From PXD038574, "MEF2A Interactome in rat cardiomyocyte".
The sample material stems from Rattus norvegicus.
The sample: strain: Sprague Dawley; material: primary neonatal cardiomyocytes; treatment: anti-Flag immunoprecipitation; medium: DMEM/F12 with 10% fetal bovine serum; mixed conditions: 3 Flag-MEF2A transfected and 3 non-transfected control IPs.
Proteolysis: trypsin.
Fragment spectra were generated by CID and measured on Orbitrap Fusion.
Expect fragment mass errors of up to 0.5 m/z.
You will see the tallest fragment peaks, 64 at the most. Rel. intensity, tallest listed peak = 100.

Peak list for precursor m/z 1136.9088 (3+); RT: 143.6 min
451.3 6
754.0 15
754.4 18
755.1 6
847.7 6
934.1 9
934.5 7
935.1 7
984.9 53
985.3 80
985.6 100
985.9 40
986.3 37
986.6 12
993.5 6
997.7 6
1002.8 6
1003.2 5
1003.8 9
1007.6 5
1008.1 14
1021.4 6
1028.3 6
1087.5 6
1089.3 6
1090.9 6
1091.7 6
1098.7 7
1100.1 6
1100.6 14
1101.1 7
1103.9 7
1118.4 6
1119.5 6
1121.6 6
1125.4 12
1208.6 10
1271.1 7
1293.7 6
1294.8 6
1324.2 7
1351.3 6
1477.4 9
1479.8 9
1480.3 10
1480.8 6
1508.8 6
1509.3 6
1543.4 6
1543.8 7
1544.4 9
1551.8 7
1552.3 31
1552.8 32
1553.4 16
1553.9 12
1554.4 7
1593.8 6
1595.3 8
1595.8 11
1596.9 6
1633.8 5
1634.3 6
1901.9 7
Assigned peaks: y1 (451.3), b11(2+) (754.0), b14(2+) (934.5), y6 (993.5), b15(2+) (1008.1), b17-H2O(2+) (1091.7), b17(2+) (1100.6), y9 (1208.6), b22(2+) (1293.7), y24(2+) (1480.3), y25(2+) (1508.8), a12 (1593.8), y15 (1901.9)
Likeliest peptide: [iTRAQ8plex]-SGPFGQIFRPDN[Deamidated]FVFGQSGAGNNWAK[iTRAQ8plex] at M+1
Confidence in the match: 0.75
Close rivals: [iTRAQ8plex]-SGPFGQIFRPDN[Deamidated]FVFGQ[Deamidated]SGAGNNWAK[iTRAQ8plex] [0.10]; something unlisted [0.15]